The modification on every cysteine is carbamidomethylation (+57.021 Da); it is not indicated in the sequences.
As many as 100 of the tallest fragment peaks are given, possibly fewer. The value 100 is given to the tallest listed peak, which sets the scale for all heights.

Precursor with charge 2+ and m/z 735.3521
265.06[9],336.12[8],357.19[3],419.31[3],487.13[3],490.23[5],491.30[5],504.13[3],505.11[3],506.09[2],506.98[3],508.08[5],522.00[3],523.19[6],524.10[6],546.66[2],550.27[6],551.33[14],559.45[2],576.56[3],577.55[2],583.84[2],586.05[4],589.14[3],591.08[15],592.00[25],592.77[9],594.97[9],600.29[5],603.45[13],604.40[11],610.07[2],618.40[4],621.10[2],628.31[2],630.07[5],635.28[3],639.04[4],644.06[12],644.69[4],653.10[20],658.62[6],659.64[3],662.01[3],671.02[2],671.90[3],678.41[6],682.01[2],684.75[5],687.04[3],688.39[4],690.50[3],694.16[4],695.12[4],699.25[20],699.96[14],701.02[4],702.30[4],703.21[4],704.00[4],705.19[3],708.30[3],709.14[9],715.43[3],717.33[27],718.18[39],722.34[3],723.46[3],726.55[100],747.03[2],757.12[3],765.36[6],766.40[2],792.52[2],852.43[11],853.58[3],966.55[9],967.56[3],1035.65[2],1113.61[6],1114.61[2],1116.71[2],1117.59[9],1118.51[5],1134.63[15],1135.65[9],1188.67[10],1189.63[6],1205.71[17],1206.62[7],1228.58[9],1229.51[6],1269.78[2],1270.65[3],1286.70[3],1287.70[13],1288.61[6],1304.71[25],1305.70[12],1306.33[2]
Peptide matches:
#1 QLDFNSSKDVAVM(ox) (99%)
Modified residues: oxidation on M13
Elemental formula: C62H100N16O23S
Precursor mass error: +1.9 ppm
Explained intensity: 50%
Backbone bonds with an ion: 11 of 12
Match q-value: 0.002
Taxon: Homo sapiens
Observed mass: 1468.690 Da
Peptide ends: one end was not made by the enzyme
Order taken from the database: Q1-L2
Fragment annotation:
265.06 → y2
336.12 → y3
357.19 → b3
550.27 → y5
600.29 → b5-H2O
603.45 → b11^2+
618.40 → b5
653.10 → b12^2+
678.41 → y6
688.39 → b6-NH3
726.55 → prec-H2O^2+
765.36 → y7
766.40 → y7 isotope
792.52 → b7
852.43 → y8
853.58 → y8 isotope
966.55 → y9
967.56 → y9 isotope
1035.65 → b9
1113.61 → y10
1114.61 → y10 isotope
1117.59 → b10-NH3
1118.51 → b10-NH3 isotope
1134.63 → b10
1135.65 → b10 isotope
1188.67 → b11-NH3
1189.63 → b11-NH3 isotope
1205.71 → b11
1206.62 → b11 isotope
1228.58 → y11
1229.51 → y11 isotope
1286.70 → b12-H2O
1287.70 → b12-NH3
1288.61 → b12-NH3 isotope
1304.71 → b12
1305.70 → b12 isotope

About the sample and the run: Source organism: Homo sapiens. The study asks whether cannabidiol (CBD) acts on autophagy in HIV-1 infected myeloid cells. Lysates of HIV-1 infected U1 monocytes and PMA-differentiated U1 macrophages were pulled down with biotinylated CBD or D-biotin control on streptavidin beads, washed at low (TNE50) or high (TNE300) salt, and bound proteins were identified by LC-MS/MS. Sample details: strain: U1 (HIV-1 infected promonocytic cell line); material: cell lysate, PMA-differentiated monocyte-derived macrophages; treatment: biotinylated cannabidiol bait; extract: streptavidin pull-down, low salt wash (TNE50 + 0.1% NP40). Proteolysis: trypsin. Fragmentation by CID; spectra measured on Orbitrap Fusion. Expect fragment mass errors of up to 0.5 m/z.